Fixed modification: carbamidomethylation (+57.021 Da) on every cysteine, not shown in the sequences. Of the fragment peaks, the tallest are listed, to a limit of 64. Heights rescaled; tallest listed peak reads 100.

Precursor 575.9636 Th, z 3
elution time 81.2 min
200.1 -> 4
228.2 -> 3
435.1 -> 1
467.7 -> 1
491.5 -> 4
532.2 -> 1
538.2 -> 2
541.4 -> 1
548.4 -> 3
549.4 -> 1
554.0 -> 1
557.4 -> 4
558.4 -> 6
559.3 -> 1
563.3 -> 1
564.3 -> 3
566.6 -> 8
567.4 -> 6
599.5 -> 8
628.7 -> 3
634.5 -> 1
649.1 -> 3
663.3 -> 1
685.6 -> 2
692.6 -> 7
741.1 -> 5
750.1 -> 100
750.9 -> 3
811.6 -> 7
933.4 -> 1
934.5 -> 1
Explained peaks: 200.1 a2, 228.2 b2, 491.5 y8 2+, 557.4 y4, 599.5 y10 2+, 649.1 y11 2+, 692.6 y12 2+, 741.1 y13-H2O 2+, 750.1 y13 2+
Best candidate: NIDSVTDLPVDPERR
Probability correct: 99%
Chemical formula: C72H120N22O27; Mass error: -0.2 ppm; Matched intensity: 71%; Backbone bonds with an ion: 6 of 14

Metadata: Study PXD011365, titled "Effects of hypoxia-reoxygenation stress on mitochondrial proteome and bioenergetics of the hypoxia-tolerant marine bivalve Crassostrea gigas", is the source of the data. The sample under study is from Magallana gigas. Digestion: trypsin. Which fragmentation method? CID. The fragment scans are low resolution (about ±0.5 m/z).